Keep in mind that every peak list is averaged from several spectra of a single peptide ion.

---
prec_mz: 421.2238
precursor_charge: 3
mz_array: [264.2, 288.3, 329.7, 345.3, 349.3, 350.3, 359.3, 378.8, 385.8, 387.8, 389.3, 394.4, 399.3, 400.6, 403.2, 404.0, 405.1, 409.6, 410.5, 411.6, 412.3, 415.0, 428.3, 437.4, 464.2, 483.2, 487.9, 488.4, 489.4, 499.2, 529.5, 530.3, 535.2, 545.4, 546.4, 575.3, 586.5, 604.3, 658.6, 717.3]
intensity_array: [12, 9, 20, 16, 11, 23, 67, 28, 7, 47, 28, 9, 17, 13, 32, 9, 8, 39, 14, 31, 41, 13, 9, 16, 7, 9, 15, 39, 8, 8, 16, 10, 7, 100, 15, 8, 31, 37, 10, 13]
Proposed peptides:
- GM(ox)SPSQIGVTLR (near certain, 99%)
Molecular formula: C52H92N16O18S
Intensity explained: 61%
Taxon: Schizosaccharomyces pombe
Peak annotations: 264.2 is a3, 288.3 is y2, 329.7 is y6 2+, 350.3 is b7-H2O 2+, 359.3 is b7 2+, 378.8 is b8-H2O 2+, 387.8 is b8 2+, 389.3 is y3, 428.3 is b9-H2O 2+ or y8-H2O 2+, 437.4 is b9 2+ or y8 2+, 487.9 is b10 2+, 488.4 is y4, 489.4 is y4 13C, 529.5 is y10 2+, 535.2 is b11-H2O 2+, 545.4 is y5, 546.4 is y5 13C, 604.3 is b6, 658.6 is y6, 717.3 is b7

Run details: The sample was prepared from Schizosaccharomyces pombe. Fragmentation type: CID. MS2 resolution: low (0.5 m/z tolerance).